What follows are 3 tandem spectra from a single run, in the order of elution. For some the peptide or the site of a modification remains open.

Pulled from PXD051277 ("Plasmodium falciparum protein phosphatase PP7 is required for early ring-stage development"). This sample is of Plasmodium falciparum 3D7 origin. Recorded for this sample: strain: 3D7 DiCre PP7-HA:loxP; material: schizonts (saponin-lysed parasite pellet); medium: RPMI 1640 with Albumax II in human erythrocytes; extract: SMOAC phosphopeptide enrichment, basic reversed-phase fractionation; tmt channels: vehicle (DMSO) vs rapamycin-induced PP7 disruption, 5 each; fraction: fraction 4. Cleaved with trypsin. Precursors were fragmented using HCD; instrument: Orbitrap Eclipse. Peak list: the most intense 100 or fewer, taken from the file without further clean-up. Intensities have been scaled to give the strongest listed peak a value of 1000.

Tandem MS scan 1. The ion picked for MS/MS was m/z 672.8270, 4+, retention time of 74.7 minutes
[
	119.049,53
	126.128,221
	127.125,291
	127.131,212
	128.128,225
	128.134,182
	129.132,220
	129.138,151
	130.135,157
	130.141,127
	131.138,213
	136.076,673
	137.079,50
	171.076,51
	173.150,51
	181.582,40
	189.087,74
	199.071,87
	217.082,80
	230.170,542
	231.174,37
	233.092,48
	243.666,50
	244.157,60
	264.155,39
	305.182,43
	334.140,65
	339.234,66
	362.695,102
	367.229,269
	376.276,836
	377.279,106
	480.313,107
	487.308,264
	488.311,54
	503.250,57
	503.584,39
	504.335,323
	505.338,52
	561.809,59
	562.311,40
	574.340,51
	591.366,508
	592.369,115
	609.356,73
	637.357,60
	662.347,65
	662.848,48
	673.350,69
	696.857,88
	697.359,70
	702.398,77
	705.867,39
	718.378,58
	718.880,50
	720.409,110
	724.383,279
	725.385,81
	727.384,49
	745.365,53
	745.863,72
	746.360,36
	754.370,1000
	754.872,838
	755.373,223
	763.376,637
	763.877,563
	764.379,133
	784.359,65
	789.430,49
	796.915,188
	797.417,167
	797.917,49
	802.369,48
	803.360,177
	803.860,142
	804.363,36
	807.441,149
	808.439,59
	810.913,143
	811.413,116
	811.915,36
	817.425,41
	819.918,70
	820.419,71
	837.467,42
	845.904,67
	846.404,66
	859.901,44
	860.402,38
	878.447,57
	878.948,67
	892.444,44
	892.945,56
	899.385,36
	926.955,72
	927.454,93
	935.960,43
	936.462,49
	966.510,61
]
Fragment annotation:
126.128 → tag reporter
127.125 → tag reporter
127.131 → tag reporter
128.128 → tag reporter
128.134 → tag reporter
129.132 → tag reporter
129.138 → tag reporter
130.135 → tag reporter
130.141 → tag reporter
131.138 → tag reporter
136.076 → immonium Y
137.079 → immonium Y isotope
189.087 → int SE-28
199.071 → int SE-18
217.082 → int SE
230.170 → tag ion
231.174 → tag ion isotope
244.157 → y2-17^2+
305.182 → b3^2+
339.234 → a1
362.695 → b4^2+
367.229 → b1
376.276 → y1
377.279 → y1 isotope
480.313 → b2
487.308 → y2-17
488.311 → y2-17 isotope
504.335 → y2
505.338 → y2 isotope
561.809 → b7^2+
562.311 → b7^2+ isotope
574.340 → y3-17
591.366 → y3
592.369 → y3 isotope
609.356 → b3
662.347 → b9^2+
662.848 → b9^2+ isotope
696.857 → b10-98^2+
697.359 → b10-98^2+ isotope
702.398 → y4-18
720.409 → y4
724.383 → b4
725.385 → b4 isotope
754.370 → b11-98^2+
754.872 → b11-98^2+ isotope
755.373 → b11-98^2+ 2nd isotope
789.430 → y5-18
803.360 → b11^2+
803.860 → b11^2+ isotope
804.363 → b11^2+ 2nd isotope
807.441 → y5
808.439 → y5 isotope
810.913 → b12-98^2+
811.413 → b12-98^2+ isotope
811.915 → b12-98^2+ 2nd isotope
837.467 → b5
859.901 → b12^2+
860.402 → b12^2+ isotope
892.444 → b13-98^2+
892.945 → b13-98^2+ isotope
935.960 → b14-98^2+
936.462 → b14-98^2+ isotope
966.510 → b6
Call: (tmt)-HLEDLERSNS(ph)DIYSESQK(tmt) (98%)
Molecular formula: C105[13C]8H181N28[15N]2O43P | Precursor mass error: -2.1 ppm | Backbone bonds with an ion: 15 of 17 | Taxon: Plasmodium falciparum

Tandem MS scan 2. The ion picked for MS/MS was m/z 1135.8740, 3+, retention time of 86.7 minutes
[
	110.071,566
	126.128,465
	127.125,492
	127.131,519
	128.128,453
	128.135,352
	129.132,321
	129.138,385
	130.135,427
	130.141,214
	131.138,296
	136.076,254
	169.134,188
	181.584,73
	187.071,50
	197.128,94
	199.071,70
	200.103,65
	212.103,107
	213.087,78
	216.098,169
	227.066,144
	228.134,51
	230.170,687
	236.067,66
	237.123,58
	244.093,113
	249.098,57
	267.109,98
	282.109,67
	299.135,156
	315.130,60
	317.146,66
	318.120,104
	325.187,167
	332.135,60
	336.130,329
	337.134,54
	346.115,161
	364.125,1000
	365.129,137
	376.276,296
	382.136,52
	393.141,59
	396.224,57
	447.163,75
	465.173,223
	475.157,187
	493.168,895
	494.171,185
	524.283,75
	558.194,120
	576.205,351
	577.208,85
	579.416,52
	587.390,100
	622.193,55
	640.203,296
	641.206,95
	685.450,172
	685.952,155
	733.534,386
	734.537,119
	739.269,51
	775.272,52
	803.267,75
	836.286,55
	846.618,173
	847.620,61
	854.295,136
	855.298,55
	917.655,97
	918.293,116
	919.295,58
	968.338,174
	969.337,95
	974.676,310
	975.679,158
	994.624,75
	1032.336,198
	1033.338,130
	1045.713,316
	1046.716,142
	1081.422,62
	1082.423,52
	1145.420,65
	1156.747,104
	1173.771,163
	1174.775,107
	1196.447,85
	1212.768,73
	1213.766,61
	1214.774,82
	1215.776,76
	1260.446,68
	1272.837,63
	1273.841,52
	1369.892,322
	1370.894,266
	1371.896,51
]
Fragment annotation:
110.071 → immonium H
126.128 → tag reporter
127.125 → tag reporter
127.131 → tag reporter
128.128 → tag reporter
128.135 → tag reporter
129.132 → tag reporter
129.138 → tag reporter
130.135 → tag reporter
130.141 → tag reporter
131.138 → tag reporter
136.076 → immonium Y
169.134 → int PV-28
187.071 → int DA
197.128 → int PV
200.103 → int QA
216.098 → int SQ
227.066 → b2-98
228.134 → int NI
230.170 → tag ion
244.093 → int DAG
249.098 → int HE-18
267.109 → int HE
299.135 → int SQT-18
315.130 → int DAGA
317.146 → int SQT
325.187 → int PVQ
364.125 → b3-98
365.129 → b3-98 isotope
376.276 → y1
382.136 → int DHE
393.141 → int YDN
396.224 → int PVQA
493.168 → b4-98
494.171 → b4-98 isotope
524.283 → int PVQAGA
577.208 → int HEM(ox)Y
587.390 → y7^2+
640.203 → b5-98
641.206 → b5-98 isotope
685.450 → y9^2+
685.952 → y9^2+ isotope
733.534 → y2
734.537 → y2 isotope
803.267 → b6-98
846.618 → y3
847.620 → y3 isotope
917.655 → y4
918.293 → b7-98
919.295 → b7-98 isotope
974.676 → y5
975.679 → y5 isotope
1032.336 → b8-98
1033.338 → b8-98 isotope
1045.713 → y6
1046.716 → y6 isotope
1145.420 → b9-98
1156.747 → y7-17
1173.771 → y7
1174.775 → y7 isotope
1260.446 → b10-98
1272.837 → y8
1273.841 → y8 isotope
1369.892 → y9
1370.894 → y9 isotope
1371.896 → y9 2nd isotope
Call: (ac)-S(ph)DHEM(ox)YDNIDAGASQTYPVQAGAIK(tmt)K(tmt) (99%)
Molecular formula: C138[13C]8H228N35[15N]2O52PS | Precursor mass error: +0.0 ppm | Backbone bonds with an ion: 9 of 25 | Taxon: Plasmodium falciparum

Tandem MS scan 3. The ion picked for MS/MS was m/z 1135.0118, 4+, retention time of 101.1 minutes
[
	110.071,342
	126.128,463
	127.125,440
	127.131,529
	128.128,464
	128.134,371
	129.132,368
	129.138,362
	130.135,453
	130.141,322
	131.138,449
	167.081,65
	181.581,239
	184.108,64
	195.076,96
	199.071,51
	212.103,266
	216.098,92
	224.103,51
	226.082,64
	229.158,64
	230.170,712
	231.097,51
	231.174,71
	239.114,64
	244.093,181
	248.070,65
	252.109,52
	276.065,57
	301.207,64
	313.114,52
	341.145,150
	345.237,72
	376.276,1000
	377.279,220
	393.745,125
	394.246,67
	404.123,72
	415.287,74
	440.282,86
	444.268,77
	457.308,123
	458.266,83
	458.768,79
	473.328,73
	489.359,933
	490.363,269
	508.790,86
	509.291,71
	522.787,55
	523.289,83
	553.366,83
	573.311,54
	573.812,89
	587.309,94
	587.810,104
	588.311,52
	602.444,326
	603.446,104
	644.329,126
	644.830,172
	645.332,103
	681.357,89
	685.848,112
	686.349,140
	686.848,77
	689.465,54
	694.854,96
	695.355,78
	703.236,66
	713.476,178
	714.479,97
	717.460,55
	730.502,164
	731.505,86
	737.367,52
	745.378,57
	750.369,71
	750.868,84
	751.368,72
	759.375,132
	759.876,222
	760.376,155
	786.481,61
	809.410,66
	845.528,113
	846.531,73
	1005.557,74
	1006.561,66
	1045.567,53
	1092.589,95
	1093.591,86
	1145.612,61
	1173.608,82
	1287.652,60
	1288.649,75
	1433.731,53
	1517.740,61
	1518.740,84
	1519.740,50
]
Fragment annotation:
110.071 → immonium H
126.128 → tag reporter
127.125 → tag reporter
127.131 → tag reporter
128.128 → tag reporter
128.134 → tag reporter
129.132 → tag reporter
129.138 → tag reporter
130.135 → tag reporter
130.141 → tag reporter
131.138 → tag reporter
184.108 → int NP-28
212.103 → int NP
216.098 → int NT
226.082 → int EN-18
229.158 → b2^2+
230.170 → tag ion
231.097 → int TE
231.174 → tag ion isotope
239.114 → int HT
244.093 → int EN
248.070 → int SC(cam)
252.109 → int NH
276.065 → int C(cam)D
301.207 → b1
341.145 → int PNE
376.276 → y1
377.279 → y1 isotope
393.745 → b5-98^2+
394.246 → b5-98^2+ isotope
404.123 → int C(cam)DQ
440.282 → b2-17
457.308 → b2
458.266 → b6-98^2+
458.768 → b6-98^2+ isotope
489.359 → y2
490.363 → y2 isotope
522.787 → b7-98^2+
553.366 → b3-17
587.309 → b8-98^2+
587.810 → b8-98^2+ isotope
588.311 → b8-98^2+ 2nd isotope
602.444 → y3
603.446 → y3 isotope
644.329 → b9-98^2+
644.830 → b9-98^2+ isotope
645.332 → b9-98^2+ 2nd isotope
689.465 → a4
694.854 → b10-98^2+
695.355 → b10-98^2+ isotope
703.236 → int PNESC(cam)D
713.476 → y4-17
714.479 → y4-17 isotope
717.460 → b4
730.502 → y4
731.505 → y4 isotope
759.375 → b11-98^2+
759.876 → b11-98^2+ isotope
760.376 → b11-98^2+ 2nd isotope
786.481 → b5-98
845.528 → y5
846.531 → y5 isotope
1005.557 → y6
1006.561 → y6 isotope
1092.589 → y7
1093.591 → y7 isotope
1173.608 → b8-98
1287.652 → b9-98
1288.649 → b9-98 isotope
1517.740 → b11-98
1518.740 → b11-98 isotope
1519.740 → b11-98 2nd isotope
Call: (tmt)-ARIFS(ph)EEENTEVES(ph)AENNHTNSLNPNESC(cam)DQIIK(tmt) (40%) or (tmt)-ARIFS(ph)EEENTEVESAENNHTNS(ph)LNPNESC(cam)DQIIK(tmt) (30%) or (tmt)-ARIFS(ph)EEENTEVESAENNHT(ph)NSLNPNESC(cam)DQIIK(tmt) (25%)
Taxon: Plasmodium falciparum